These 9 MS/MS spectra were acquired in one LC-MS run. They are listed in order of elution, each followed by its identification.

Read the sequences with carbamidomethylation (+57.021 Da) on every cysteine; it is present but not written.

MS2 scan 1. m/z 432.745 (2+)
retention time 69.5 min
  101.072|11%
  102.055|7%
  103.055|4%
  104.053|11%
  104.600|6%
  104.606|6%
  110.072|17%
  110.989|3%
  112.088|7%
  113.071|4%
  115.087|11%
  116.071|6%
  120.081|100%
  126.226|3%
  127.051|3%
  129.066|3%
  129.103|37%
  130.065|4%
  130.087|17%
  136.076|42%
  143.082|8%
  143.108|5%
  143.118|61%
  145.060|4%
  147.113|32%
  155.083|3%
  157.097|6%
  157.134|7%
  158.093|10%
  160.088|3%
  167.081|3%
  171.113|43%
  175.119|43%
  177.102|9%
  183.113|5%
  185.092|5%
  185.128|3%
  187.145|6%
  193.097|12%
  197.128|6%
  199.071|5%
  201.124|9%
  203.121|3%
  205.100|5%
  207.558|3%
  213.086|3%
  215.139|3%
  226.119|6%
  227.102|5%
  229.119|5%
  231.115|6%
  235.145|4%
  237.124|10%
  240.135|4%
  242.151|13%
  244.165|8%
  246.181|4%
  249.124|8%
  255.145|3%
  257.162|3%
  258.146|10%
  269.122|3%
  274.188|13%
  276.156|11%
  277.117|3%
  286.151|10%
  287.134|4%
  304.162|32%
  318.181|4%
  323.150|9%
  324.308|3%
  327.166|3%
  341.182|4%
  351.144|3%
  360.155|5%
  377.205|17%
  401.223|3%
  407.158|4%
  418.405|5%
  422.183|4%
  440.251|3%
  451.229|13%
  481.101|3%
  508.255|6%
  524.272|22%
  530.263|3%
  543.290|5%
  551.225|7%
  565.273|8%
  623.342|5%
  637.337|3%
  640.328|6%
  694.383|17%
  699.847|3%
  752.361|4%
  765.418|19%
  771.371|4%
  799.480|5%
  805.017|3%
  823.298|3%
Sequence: VAAVFTEK
Est. probability: 99%
Other possibilities: n/a
Mods: none; Elemental formula: C40H65N9O12; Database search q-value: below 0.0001; Measured neutral mass: 863.475 Da
Interpreted peaks: 102.055 -> immonium E | 120.081 -> immonium F | 129.103 -> y1-H2O | 130.087 -> y1-NH3 | 143.118 -> a2 | 147.113 -> y1 | 171.113 -> b2 | 242.151 -> b3 | 258.146 -> y2-H2O | 276.156 -> y2 | 318.181 -> int AVF | 377.205 -> y3 | 524.272 -> y4 | 623.342 -> y5 | 694.383 -> y6 | 765.418 -> y7

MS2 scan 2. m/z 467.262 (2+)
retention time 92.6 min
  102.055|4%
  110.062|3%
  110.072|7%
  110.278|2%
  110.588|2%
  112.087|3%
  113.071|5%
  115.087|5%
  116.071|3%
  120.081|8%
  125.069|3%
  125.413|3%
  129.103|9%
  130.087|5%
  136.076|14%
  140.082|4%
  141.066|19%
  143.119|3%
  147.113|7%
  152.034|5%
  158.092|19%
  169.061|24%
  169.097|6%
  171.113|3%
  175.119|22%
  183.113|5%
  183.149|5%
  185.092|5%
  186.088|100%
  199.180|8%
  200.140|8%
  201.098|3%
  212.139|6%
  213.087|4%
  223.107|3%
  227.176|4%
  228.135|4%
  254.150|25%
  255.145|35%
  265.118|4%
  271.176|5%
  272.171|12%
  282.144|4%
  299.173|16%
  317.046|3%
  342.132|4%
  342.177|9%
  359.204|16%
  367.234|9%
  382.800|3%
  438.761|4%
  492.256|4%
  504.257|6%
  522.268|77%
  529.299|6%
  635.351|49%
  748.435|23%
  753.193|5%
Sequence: ANLLYSPR
Est. probability: 99%
Other possibilities: n/a
Mods: none; Elemental formula: C42H68N12O12; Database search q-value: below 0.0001; Measured neutral mass: 932.509 Da
Interpreted peaks: 112.087 -> immonium R-NH3 | 136.076 -> immonium Y | 158.092 -> a2 | 169.061 -> b2-NH3 | 175.119 -> y1 | 185.092 -> int SP | 186.088 -> b2 | 199.180 -> int LL-CO | 200.140 -> int NL-CO | 227.176 -> int LL | 228.135 -> int NL | 255.145 -> y2-NH3 | 271.176 -> a3 | 272.171 -> y2 | 282.144 -> b3-NH3 | 299.173 -> b3 | 342.177 -> y3-NH3 | 359.204 -> y3 | 504.257 -> y4-H2O | 522.268 -> y4 | 635.351 -> y5 | 748.435 -> y6

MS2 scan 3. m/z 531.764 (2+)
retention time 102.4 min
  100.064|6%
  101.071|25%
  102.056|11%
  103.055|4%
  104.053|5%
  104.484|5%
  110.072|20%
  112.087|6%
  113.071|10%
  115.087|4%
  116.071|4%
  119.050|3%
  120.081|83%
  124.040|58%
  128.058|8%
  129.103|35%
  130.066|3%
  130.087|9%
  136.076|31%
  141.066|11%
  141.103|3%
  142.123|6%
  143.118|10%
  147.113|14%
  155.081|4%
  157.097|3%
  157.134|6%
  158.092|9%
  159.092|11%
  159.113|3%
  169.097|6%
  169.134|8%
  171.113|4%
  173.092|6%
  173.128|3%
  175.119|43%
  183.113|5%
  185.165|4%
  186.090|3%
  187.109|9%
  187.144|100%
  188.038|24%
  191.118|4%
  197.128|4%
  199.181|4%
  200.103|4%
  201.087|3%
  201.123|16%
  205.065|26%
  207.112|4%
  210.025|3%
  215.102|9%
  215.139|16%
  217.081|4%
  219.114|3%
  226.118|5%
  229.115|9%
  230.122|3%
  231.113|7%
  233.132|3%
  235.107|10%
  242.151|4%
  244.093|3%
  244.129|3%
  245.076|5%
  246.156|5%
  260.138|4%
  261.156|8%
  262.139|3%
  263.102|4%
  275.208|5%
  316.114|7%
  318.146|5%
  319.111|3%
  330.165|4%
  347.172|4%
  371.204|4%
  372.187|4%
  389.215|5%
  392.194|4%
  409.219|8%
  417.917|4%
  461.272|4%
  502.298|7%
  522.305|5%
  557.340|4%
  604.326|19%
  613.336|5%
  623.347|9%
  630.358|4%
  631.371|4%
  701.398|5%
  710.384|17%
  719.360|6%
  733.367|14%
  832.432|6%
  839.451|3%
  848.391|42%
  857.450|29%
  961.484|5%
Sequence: TLDEAMNIR
Est. probability: 99%
Other possibilities: n/a
Mods: none; Elemental formula: C43H75N13O16S; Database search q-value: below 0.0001; Measured neutral mass: 1061.513 Da
Interpreted peaks: 102.056 -> immonium E | 104.053 -> immonium M | 112.087 -> immonium R-NH3 | 158.092 -> y1-NH3 | 175.119 -> y1 | 187.144 -> a2 | 197.128 -> b2-H2O | 215.139 -> b2 | 316.114 -> int DEA | 330.165 -> b3 | 604.326 -> y5 | 733.367 -> y6 | 848.391 -> y7 | 961.484 -> y8

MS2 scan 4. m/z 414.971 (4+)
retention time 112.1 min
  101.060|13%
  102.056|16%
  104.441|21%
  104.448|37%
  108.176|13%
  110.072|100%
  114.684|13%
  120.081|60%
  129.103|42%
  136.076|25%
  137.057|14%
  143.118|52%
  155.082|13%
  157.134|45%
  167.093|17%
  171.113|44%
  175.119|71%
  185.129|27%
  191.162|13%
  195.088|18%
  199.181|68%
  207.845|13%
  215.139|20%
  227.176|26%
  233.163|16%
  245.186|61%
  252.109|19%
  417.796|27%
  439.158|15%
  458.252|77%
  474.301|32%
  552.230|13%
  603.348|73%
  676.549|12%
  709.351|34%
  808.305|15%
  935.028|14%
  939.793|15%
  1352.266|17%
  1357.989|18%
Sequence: LLHGDEVAIGGHPWR
Est. probability: 90%
Other possibilities: n/a
Mods: none; Elemental formula: C75H113N23O20; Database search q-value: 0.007; Measured neutral mass: 1655.855 Da
Interpreted peaks: 102.056 -> immonium E | 110.072 -> immonium H | 175.119 -> y1 | 199.181 -> a2 | 227.176 -> b2 | 252.109 -> int GGH | 439.158 -> int HGDE | 458.252 -> y3 | 709.351 -> y6

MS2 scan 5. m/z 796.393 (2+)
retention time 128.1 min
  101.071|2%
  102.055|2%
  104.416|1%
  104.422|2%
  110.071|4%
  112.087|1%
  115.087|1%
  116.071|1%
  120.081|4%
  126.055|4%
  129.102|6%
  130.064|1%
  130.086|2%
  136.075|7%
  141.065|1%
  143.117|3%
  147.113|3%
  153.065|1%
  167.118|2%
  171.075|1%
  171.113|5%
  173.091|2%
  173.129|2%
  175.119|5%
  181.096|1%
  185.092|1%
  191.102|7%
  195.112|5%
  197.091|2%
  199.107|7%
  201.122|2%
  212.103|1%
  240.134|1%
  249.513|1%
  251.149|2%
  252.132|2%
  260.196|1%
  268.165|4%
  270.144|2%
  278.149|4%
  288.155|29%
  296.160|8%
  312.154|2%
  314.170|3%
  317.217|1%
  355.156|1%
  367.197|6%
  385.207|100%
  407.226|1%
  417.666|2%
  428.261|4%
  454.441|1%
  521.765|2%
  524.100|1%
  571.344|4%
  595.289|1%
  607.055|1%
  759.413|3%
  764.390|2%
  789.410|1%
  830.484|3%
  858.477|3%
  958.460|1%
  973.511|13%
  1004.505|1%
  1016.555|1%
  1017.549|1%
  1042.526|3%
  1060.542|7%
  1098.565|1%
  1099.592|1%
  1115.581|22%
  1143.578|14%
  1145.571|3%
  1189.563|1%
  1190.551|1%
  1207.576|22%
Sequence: LSARPSFVDSM[Oxidation]PPTA
Est. probability: 99%
Other possibilities: n/a
Mods: oxidation on M11; Elemental formula: C69H110N18O23S; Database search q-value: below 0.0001; Measured neutral mass: 1590.771 Da
Interpreted peaks: 112.087 -> immonium R-NH3 | 120.081 -> immonium F | 167.118 -> int PP-CO | 171.113 -> int PT-CO | 173.091 -> y2-H2O | 173.129 -> a2 | 181.096 -> int PT-H2O | 185.092 -> int PS | 191.102 -> y2 | 195.112 -> int PP | 199.107 -> int PT | 201.122 -> b2 | 270.144 -> y3-H2O | 278.149 -> int PPT-H2O | 288.155 -> y3 | 296.160 -> int PPT | 367.197 -> y4-H2O | 385.207 -> y4 | 428.261 -> b4 | 521.765 -> b10-H2O^2+ | 595.289 -> b11-H2O^2+ | 759.413 -> b7 | 764.390 -> p-CH4SO^2+ | 830.484 -> a8 | 858.477 -> b8 | 973.511 -> b9 | 1042.526 -> b10-H2O | 1060.542 -> b10 | 1143.578 -> b11-CH4SO | 1189.563 -> b11-H2O | 1190.551 -> b11-NH3 | 1207.576 -> b11

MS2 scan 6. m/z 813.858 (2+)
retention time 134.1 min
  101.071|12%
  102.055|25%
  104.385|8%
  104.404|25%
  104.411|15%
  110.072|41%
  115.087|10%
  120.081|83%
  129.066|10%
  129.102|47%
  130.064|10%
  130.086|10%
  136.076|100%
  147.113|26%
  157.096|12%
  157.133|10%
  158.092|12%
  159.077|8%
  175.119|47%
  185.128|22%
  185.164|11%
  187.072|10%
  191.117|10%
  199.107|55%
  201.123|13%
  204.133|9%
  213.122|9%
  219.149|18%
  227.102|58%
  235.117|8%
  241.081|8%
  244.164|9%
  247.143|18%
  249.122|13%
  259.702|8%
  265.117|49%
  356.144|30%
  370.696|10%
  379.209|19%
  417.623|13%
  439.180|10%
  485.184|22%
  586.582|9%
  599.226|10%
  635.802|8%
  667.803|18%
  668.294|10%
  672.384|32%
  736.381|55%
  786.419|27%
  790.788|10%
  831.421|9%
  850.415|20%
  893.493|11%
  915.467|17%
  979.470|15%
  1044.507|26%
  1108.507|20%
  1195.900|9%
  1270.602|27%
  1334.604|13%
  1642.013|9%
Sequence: YEPEEENPM[Oxidation]LGFR
Est. probability: 99%
Other possibilities: n/a
Mods: oxidation on M9; Elemental formula: C71H103N17O25S; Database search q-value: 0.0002; Measured neutral mass: 1625.701 Da
Interpreted peaks: 102.055 -> immonium E | 120.081 -> immonium F | 136.076 -> immonium Y | 158.092 -> y1-NH3 | 175.119 -> y1 | 265.117 -> a2 | 356.144 -> int EPE | 379.209 -> y3 | 485.184 -> int EPEE | 599.226 -> int PEEEN | 635.802 -> y11-CH4SO^2+ | 667.803 -> y11^2+ | 672.384 -> y6-CH4SO | 736.381 -> y6 | 915.467 -> y8-CH4SO | 979.470 -> y8 | 1044.507 -> y9-CH4SO | 1108.507 -> y9 | 1270.602 -> y11-CH4SO | 1334.604 -> y11

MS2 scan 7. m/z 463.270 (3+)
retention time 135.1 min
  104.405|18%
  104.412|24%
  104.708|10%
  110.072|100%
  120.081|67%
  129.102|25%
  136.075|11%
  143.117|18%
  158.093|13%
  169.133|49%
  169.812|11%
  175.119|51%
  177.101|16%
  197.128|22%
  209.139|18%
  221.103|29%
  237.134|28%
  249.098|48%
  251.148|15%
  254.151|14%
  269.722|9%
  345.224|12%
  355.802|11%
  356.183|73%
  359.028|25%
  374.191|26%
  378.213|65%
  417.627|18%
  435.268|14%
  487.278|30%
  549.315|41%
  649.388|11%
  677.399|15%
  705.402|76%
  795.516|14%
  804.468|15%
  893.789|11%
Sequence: HVHIPVGVGFGIR
Est. probability: 99%
Other possibilities: n/a
Mods: none; Elemental formula: C65H102N20O14; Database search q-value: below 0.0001; Measured neutral mass: 1386.788 Da
Interpreted peaks: 110.072 -> immonium H | 120.081 -> immonium F | 158.093 -> y1-NH3 | 169.133 -> int PV-CO | 175.119 -> y1 | 197.128 -> int PV | 209.139 -> a2 | 237.134 -> b2 | 251.148 -> int HI | 254.151 -> int PVG | 345.224 -> y3 | 356.183 -> b3-H2O | 374.191 -> b3 | 487.278 -> b4 | 549.315 -> y5 | 705.402 -> y7 | 804.468 -> y8

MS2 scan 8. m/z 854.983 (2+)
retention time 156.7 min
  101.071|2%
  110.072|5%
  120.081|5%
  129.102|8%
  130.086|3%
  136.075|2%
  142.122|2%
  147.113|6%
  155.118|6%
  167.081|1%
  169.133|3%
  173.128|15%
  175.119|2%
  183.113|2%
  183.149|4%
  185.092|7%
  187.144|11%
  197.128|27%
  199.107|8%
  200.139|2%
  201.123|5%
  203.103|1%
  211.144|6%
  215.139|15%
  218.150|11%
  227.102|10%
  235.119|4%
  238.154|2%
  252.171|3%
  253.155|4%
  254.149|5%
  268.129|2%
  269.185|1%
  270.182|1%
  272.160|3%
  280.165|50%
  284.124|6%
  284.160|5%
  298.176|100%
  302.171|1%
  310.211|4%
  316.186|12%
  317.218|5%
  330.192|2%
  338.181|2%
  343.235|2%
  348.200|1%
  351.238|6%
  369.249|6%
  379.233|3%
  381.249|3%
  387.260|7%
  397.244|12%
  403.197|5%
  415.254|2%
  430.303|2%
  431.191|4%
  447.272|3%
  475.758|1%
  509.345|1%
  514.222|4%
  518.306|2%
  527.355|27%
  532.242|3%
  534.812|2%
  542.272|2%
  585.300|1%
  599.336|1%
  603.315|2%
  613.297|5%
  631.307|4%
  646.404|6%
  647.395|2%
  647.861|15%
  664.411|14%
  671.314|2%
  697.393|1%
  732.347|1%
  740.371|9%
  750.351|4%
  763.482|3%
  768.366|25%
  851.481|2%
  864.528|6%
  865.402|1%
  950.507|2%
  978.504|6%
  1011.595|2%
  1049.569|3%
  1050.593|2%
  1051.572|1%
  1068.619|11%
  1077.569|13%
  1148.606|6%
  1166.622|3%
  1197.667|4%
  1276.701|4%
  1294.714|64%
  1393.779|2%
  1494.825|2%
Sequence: ITTVPEGFTVHPLVAK
Est. probability: 99%
Other possibilities: n/a
Mods: none; Elemental formula: C80H129N19O22; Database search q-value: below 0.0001; Measured neutral mass: 1707.951 Da
Interpreted peaks: 110.072 -> immonium H | 120.081 -> immonium F | 129.102 -> y1-H2O | 130.086 -> y1-NH3 | 147.113 -> y1 | 183.149 -> int PL-CO | 185.092 -> int TT-H2O | 187.144 -> a2 | 197.128 -> b2-H2O | 199.107 -> int PE-CO | 200.139 -> y2-H2O | 201.123 -> y2-NH3 | 203.103 -> int TT | 211.144 -> int PL | 215.139 -> b2 | 218.150 -> y2 | 227.102 -> int PE | 235.119 -> int HP | 284.124 -> int PEG | 284.160 -> int TTV-H2O | 298.176 -> b3-H2O | 302.171 -> int TTV | 310.211 -> int PLV | 316.186 -> b3 | 317.218 -> y3 | 338.181 -> int TVH | 348.200 -> int HPL | 381.249 -> int PLVA | 387.260 -> a4 | 397.244 -> b4-H2O | 415.254 -> b4 | 430.303 -> y4 | 431.191 -> int PEGF | 447.272 -> int VHPL | 527.355 -> y5 | 532.242 -> int PEGFT | 534.812 -> y10^2+ | 599.336 -> y11^2+ | 631.307 -> int PEGFTV | 647.861 -> y12^2+ | 664.411 -> y6 | 697.393 -> y13^2+ | 763.482 -> y7 | 864.528 -> y8 | 1011.595 -> y9 | 1068.619 -> y10 | 1197.667 -> y11 | 1276.701 -> y12-H2O | 1294.714 -> y12 | 1393.779 -> y13 | 1494.825 -> y14

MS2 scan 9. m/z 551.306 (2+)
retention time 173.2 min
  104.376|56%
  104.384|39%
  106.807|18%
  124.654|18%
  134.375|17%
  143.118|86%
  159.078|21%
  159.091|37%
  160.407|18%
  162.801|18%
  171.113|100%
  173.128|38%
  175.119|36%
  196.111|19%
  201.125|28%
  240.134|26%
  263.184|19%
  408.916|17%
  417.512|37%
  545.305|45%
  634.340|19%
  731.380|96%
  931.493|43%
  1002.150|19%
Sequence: VASLWADLAR
Est. probability: 90%
Other possibilities: n/a
Mods: none; Elemental formula: C50H80N14O14; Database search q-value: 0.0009; Measured neutral mass: 1100.597 Da
Interpreted peaks: 143.118 -> a2 | 159.078 -> int AS | 159.091 -> immonium W | 171.113 -> b2 | 173.128 -> int SL-CO | 175.119 -> y1 | 201.125 -> int SL | 240.134 -> b3-H2O | 545.305 -> y5 | 731.380 -> y6 | 931.493 -> y8

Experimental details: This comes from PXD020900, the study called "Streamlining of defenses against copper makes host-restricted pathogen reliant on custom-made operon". Source organism: Bordetella bronchiseptica. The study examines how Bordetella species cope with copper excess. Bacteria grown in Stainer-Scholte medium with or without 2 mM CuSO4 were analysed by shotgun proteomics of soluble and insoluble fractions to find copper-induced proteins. Digestion protease: trypsin. Mass spectrometer used: Q Exactive.